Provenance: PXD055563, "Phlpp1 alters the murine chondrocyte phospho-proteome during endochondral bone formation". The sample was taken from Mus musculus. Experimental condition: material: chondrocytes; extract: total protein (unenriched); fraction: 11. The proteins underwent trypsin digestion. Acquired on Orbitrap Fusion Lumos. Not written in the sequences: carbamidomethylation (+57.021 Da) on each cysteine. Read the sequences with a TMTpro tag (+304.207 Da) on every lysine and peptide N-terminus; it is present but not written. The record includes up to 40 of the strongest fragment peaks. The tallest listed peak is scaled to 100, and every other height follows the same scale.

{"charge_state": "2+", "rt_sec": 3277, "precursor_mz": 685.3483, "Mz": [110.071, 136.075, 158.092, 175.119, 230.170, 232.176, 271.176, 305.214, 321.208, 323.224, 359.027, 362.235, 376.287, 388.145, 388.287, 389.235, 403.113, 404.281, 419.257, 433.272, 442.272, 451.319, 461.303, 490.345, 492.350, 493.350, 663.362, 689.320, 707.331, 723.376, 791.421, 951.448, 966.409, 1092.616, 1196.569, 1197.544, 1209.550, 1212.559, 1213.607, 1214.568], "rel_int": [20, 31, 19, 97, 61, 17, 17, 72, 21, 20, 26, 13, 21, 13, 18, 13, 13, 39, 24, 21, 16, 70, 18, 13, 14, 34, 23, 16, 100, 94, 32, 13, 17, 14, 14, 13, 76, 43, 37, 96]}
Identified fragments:
y1-NH3: 158.092
y1: 175.119
y2-NH3: 271.176
intact tag: 305.214
a1: 376.287
internal GSDQ: 388.145
b1: 404.281
b2: 461.303
b4: 663.362
y5: 707.331
b5: 791.421
b6: 951.448
y8: 966.409
Match: VGSDQCMLR
Est. probability: 99%
Mods: only the fixed ones
Formula: C49[13C]7H97N15[15N]2O18S2
Mass error: +0.4 ppm
Explained intensity: 36%
Protein: Coxsackievirus and adenovirus receptor homolog (Cxadr, P97792)
Location: 218-226
Neutral mass: 1368.682 Da